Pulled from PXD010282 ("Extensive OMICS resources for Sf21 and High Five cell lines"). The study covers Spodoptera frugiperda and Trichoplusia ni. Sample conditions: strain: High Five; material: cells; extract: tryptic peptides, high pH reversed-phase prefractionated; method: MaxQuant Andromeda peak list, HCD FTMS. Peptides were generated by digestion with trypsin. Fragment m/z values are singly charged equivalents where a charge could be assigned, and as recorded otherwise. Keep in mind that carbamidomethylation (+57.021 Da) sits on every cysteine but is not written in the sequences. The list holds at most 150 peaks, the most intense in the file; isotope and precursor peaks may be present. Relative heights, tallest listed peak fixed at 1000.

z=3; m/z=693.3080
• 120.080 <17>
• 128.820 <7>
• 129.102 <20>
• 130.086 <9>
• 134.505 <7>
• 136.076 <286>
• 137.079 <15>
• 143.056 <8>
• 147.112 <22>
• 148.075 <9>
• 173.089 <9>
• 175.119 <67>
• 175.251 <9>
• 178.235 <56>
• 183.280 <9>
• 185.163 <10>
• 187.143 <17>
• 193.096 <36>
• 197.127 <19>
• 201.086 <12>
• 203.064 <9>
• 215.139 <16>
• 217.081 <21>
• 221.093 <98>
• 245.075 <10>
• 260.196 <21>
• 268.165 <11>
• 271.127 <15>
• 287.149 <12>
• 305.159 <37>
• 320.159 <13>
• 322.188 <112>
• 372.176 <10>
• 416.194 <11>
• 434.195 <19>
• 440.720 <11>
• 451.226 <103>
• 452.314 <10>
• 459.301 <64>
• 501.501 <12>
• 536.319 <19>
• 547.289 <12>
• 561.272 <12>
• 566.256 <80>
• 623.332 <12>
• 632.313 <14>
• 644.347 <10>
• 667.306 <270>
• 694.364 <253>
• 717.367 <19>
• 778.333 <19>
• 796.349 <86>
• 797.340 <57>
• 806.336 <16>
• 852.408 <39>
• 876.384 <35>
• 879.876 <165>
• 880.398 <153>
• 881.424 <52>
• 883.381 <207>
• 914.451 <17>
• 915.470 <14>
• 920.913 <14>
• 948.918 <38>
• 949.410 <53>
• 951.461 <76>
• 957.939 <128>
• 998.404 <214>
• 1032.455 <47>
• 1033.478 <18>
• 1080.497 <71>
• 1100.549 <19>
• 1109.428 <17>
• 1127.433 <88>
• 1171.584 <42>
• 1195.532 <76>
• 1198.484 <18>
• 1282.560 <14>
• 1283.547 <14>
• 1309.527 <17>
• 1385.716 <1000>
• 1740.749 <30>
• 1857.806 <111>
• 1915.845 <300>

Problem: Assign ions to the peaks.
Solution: 175.119 [y_1 +R] | 322.188 [y_2 +F] | 451.226 [y_3 +E] | 566.256 [y_4 +D] | 667.306 [y_5 +T] | 796.349 [y_6 +E] | 883.381 [y_7 +S] | 998.404 [y_8 +D] | 1127.433 [y_9 +E] | 1198.484 [y_10 +A] | 806.336 [y_13 2+ +RQE] | 879.876 [y_14 2+ +F] | 1857.806 [y_15 +V] | 957.939 [y_16 2+ +G] | 221.093 [b_2 +YG] | 320.159 [b_3 +V] | 623.332 [b_5 +FR] | 440.720 [b_7 2+ +QE] | 951.461 [b_8 +A] | 1080.497 [b_9 +E] | 1195.532 [b_10 +D] | 1282.560 [b_11 +S] | 305.159 [y_2-NH3] | 434.195 [y_3-NH3] | 778.333 [y_6-H2O] | 1109.428 [y_9-H2O] | 1309.527 [y_11-H2O] | 797.340 [y_13-H2O 2+] | 1740.749 [y_14-H2O] | 920.913 [y_15-NH3 2+] | 948.918 [y_16-H2O 2+] | 949.410 [y_16-NH3 2+] | 193.096 [a_2] | 201.086 [int. EA] | 203.064 [int. DS] | 217.081 [int. SE] | 245.075 [int. ED] | 120.080 [Imm-F] | 136.076 [Imm-Y] | 137.079 [Imm-Y isotope]

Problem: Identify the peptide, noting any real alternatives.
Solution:
1. YGVFRQEAEDSETDEFR - 0.99

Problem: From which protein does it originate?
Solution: Ectonucleoside triphosphate diphosphohydrolase 5 isoform X1 (LOC113503203, A0A7E5WJK3, Trichoplusia ni), residues 300 to 316.